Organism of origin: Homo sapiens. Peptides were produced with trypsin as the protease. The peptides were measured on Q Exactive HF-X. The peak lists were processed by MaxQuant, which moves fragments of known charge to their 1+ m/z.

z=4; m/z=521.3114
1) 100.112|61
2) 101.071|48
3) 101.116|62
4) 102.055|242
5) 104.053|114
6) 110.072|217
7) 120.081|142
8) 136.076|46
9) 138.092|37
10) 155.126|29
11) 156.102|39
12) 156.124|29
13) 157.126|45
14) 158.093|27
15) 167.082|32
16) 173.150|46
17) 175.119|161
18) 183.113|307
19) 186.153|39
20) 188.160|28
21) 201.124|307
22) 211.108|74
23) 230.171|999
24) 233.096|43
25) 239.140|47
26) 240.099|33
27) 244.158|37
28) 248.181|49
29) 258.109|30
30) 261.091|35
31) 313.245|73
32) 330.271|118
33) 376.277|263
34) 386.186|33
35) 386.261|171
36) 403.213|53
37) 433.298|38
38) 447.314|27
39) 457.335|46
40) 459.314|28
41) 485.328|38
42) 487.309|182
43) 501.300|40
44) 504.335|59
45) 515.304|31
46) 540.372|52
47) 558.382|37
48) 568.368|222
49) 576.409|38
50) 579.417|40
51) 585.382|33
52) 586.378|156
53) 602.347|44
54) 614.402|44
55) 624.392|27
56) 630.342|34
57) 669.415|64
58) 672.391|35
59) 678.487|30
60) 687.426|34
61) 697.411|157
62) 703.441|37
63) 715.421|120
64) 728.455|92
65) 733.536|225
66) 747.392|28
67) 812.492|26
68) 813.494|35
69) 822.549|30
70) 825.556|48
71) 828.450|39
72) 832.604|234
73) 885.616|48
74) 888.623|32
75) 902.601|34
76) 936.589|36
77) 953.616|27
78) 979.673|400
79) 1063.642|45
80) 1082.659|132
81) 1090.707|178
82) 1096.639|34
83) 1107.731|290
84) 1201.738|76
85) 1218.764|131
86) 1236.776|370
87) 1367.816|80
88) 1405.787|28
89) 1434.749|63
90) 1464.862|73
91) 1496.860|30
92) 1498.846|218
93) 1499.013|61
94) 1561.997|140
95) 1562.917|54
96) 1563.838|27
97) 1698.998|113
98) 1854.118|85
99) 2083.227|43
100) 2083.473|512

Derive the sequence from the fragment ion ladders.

The precursor sits at m/z 521.3114 with charge 4+, so the neutral mass is 2081.216 Da.

y series read C-terminus first; origin at water plus a proton (19.018):
y1 376.277: +357.259 = K(+229.16)
y2 733.536: +357.259 = K(+229.16)
y3 832.604: +99.068 = V
y4 979.673: +147.069 = F
y5 1107.731: +128.058 = Q
y6 1236.776: +129.045 = E
y7 1367.816: +131.040 = M
y8 1496.860: +129.044 = E
y9 1854.118: +357.258 = K(+229.16)
Intact peptide (MH+) less the final y ion: 228.11 = possibly D + L/I, or E + V, or M + P, or N + N (order not shown)

With a proton (1.007) as the starting point, the b ladder from the N-terminus reads:
b 586.378: +585.371 = a gap, not read here
b 715.421: +129.043 = E

From these steps alone: (228.11 Da)K[+229.1629]EMEQFVK[+229.1629]K[+229.1629].

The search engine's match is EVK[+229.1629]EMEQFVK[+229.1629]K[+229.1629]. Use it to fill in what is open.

EV accounts for the 228.11 gap (calc. 228.111).
The peptide's calculated mass is 2081.216 Da.

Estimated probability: 0.99
Fragment ions: 101.071: imm(Q), 102.055: a1, 104.053: imm(M), 120.081: imm(F), 201.124: a2, 211.108: b2-H2O, 230.171: cleaved tag, 376.277: y1, 558.382: a3, 568.368: b3-H2O, 586.378: b3, 687.426: a4, 697.411: b4-H2O, 715.421: b4, 733.536: y2, 747.392: internal K[+229.1629]EME, 828.450: b5-H2O, 832.604: y3, 979.673: y4, 1090.707: y5-NH3, 1107.731: y5, 1218.764: y6-H2O, 1236.776: y6, 1367.816: y7, 1496.860: y8, 1854.118: y9